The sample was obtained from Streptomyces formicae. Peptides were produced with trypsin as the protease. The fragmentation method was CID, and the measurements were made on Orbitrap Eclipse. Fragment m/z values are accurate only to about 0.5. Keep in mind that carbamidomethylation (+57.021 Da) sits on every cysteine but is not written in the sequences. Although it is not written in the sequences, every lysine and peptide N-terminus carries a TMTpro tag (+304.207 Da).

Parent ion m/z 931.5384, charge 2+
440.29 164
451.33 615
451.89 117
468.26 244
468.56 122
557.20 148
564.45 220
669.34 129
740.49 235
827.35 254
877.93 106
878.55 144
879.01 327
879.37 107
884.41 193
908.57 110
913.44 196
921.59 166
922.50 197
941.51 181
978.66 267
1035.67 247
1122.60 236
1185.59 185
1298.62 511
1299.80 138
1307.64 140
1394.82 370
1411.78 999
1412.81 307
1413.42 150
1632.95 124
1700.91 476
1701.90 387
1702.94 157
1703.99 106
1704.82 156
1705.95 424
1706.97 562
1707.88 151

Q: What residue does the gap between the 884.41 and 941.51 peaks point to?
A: For a gap of 57.10, the match is glycine (G), with residue mass 57.02.

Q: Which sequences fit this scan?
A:
#1 YSGGASGGPFLIK, 0.99

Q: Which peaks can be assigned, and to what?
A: 440.29 is a(1), 451.33 is y(1), 468.26 is b(1), 564.45 is y(2), 669.34 is b(4), 740.49 is b(5), 827.35 is b(6), 884.41 is b(7), 913.44 is a(8), 921.59 is y(5), 922.50 is precursor-H2O^2+, 941.51 is b(8), 978.66 is y(6), 1035.67 is y(7), 1122.60 is y(8), 1185.59 is b(10), 1298.62 is b(11), 1299.80 is b(11) isotope, 1307.64 is y(11), 1394.82 is y(12), 1411.78 is b(12), 1412.81 is b(12) isotope